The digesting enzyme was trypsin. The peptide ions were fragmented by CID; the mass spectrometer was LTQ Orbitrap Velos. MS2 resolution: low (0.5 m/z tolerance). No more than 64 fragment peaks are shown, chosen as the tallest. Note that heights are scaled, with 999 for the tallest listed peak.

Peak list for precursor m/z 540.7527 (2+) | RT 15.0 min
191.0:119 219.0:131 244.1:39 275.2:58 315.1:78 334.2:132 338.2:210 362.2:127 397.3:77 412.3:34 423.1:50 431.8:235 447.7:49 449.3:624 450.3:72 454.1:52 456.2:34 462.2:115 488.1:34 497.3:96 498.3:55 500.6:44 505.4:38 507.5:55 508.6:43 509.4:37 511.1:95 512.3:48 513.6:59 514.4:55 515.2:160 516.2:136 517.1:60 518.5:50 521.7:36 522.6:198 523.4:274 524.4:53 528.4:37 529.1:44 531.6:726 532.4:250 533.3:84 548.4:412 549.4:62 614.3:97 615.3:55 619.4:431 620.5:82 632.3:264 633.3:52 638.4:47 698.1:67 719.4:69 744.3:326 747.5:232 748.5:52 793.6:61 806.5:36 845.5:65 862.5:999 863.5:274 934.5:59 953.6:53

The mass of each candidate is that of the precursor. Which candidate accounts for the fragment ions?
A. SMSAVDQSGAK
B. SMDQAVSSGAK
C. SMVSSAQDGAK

B
b and y ions matched: 10 for A, 17 for B and 10 for C.

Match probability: 99%
Peak labels:
* 191.0 = a2
* 219.0 = b2
* 275.2 = y3
* 334.2 = b3
* 362.2 = y4
* 431.8 = y9^2
* 449.3 = y5
* 450.3 = y5 isotope
* 462.2 = b4
* 497.3 = y10^2
* 515.2 = b5-H2O
* 531.6 = parent-H2O^2
* 533.3 = b5
* 548.4 = y6
* 549.4 = y6 isotope
* 614.3 = b6-H2O
* 619.4 = y7
* 620.5 = y7 isotope
* 632.3 = b6
* 633.3 = b6 isotope
* 719.4 = b7
* 747.5 = y8
* 748.5 = y8 isotope
* 806.5 = b8
* 862.5 = y9
* 863.5 = y9 isotope
* 934.5 = b10